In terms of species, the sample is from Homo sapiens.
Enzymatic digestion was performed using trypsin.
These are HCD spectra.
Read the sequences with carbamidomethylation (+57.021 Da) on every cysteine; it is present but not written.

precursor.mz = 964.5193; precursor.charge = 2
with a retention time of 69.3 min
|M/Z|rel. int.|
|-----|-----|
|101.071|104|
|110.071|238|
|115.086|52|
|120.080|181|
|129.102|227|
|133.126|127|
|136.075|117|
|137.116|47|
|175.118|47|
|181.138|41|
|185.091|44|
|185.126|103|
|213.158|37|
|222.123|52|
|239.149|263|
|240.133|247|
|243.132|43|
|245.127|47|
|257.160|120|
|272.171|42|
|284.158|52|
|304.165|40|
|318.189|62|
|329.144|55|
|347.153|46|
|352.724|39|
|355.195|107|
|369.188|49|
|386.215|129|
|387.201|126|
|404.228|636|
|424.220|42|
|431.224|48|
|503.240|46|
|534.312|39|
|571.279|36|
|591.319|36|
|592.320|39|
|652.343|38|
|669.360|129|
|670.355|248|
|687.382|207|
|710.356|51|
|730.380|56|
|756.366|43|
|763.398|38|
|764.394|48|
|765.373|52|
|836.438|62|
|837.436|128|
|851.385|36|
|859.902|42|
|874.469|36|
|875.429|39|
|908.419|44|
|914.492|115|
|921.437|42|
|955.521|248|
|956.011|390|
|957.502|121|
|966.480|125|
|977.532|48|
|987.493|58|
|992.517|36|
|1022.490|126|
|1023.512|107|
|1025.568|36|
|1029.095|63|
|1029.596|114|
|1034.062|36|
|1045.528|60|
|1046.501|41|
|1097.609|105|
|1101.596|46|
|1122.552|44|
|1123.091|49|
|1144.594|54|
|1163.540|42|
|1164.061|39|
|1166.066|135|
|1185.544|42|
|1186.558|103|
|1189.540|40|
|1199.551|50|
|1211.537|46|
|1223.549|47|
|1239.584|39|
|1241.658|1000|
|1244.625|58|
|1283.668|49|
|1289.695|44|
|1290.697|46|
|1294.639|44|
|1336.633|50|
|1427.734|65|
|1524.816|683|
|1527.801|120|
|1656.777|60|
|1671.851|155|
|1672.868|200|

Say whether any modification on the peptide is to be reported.
Nope.

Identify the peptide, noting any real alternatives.
QKFPSVPVMALTATANPR
ID confidence: high, 99%

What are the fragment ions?
* 101.071 = a1
* 120.080 = Imm-F
* 175.118 = y1
* 185.091 = int PS
* 185.126 = int AL
* 239.149 = b2-H2O
* 240.133 = b2-NH3
* 245.127 = int FP
* 257.160 = b2
* 272.171 = y2
* 284.158 = int PSV
* 369.188 = y3-NH3
* 386.215 = y3
* 387.201 = b3-NH3
* 404.228 = b3
* 431.224 = int FPSV
* 571.279 = b5-NH3
* 591.319 = b11-NH3²⁺
* 669.360 = b6-H2O
* 670.355 = b6-NH3
* 687.382 = b6
* 730.380 = y7
* 763.398 = b15-NH3²⁺
* 836.438 = y16²⁺
* 914.492 = y9
* 955.521 = precursor-H2O²⁺
* 956.011 = precursor-NH3²⁺
* 1045.528 = y10
* 1144.594 = y11
* 1241.658 = y12
* 1427.734 = y14
* 1524.816 = y15
* 1671.851 = y16
* 1672.868 = y16+i

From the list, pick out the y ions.
y1, y2, y3, y7, y9, y10, y11, y12, y14, y15 and y16.

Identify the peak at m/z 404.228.
m/z: 404.228 | Ion: b3 | Description: the first 3 residues (QKF), charge 1+

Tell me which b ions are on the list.
b2, b3 and b6.

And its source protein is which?
RecQ-like DNA helicase BLM (BLM, P54132), residues 819 to 836.